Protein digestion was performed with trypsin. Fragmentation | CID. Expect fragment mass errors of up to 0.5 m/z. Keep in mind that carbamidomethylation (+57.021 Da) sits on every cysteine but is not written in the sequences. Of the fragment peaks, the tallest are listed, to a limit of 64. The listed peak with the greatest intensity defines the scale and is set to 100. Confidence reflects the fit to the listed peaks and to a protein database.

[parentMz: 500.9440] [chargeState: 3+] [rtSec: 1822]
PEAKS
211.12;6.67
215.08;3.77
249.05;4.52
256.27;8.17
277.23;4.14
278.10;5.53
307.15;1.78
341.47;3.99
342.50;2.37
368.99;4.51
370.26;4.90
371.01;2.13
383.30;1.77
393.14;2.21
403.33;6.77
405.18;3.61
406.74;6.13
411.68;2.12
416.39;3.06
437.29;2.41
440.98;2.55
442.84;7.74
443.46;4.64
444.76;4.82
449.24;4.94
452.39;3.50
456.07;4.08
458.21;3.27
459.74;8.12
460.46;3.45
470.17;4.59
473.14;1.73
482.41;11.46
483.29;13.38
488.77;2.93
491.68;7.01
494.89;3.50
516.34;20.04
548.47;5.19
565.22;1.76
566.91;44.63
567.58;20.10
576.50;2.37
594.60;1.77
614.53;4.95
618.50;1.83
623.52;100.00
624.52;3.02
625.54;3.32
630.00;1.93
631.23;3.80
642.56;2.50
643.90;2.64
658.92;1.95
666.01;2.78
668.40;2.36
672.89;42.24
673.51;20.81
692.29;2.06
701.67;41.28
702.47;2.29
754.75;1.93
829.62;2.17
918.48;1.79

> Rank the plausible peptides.
VGVITILYDHSQR
Estimated confidence: very strong, 99%

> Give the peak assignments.
623.52 = y10++ | 566.91 = y9++ | 672.89 = y11++ | 701.67 = y12++ | 516.34 = y8++ | 256.27 = b3 | 459.74 = y7++ | 403.33 = y6++ | 470.17 = b5 | 918.48 = y7

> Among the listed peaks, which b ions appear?
b3 and b5.

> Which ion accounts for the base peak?
Peak m/z 623.52 -> y10++: the last 10 residues (ITILYDHSQR), charge 2+.

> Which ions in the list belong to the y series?
y6, y7, y8, y9, y10, y11 and y12.

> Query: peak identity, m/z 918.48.
Peak at m/z 918.48, assigned y7: the last 7 residues (LYDHSQR), charge 1+.